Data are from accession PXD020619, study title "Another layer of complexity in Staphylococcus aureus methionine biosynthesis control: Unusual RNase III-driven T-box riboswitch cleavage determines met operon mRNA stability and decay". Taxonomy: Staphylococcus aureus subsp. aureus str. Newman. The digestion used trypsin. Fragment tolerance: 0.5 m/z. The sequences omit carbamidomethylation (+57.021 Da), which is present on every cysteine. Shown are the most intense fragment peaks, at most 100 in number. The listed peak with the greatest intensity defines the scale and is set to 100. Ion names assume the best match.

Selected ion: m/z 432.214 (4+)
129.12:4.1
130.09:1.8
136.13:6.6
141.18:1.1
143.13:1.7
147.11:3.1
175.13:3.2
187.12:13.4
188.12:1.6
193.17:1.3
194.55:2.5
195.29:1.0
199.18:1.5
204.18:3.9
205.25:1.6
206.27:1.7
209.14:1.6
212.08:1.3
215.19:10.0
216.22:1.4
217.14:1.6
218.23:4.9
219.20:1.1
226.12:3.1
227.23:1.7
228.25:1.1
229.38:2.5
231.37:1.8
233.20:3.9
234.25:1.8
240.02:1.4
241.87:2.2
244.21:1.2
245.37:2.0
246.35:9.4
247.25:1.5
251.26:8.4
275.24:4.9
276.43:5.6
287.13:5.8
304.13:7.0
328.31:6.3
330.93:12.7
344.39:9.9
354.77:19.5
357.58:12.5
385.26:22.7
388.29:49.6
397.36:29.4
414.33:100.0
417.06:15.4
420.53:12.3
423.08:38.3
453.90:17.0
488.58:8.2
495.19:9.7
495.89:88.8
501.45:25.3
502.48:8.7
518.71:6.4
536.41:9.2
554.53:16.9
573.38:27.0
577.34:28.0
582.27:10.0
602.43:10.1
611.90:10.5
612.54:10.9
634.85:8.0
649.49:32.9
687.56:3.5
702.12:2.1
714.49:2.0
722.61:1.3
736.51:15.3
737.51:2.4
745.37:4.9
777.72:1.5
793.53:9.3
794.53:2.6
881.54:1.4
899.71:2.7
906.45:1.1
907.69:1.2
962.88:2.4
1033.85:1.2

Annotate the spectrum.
{"147.11": "y1", "246.35": "y2", "714.49": "y6", "414.33": "y7^2", "495.89": "y8^2", "577.34": "y9^2", "634.85": "y10^2", "495.19": "y12^3", "573.38": "b5", "736.51": "b6", "899.71": "b7", "344.39": "y3-NH3", "357.58": "b3 or y6^2", "136.13": "immonium Y", "737.51": "b6 iso1"}

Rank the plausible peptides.
DKITDYYLDHTDVK [high, 99%]

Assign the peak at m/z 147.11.
The ion y1 accounts for m/z 147.11: the last residue (K), charge 1+.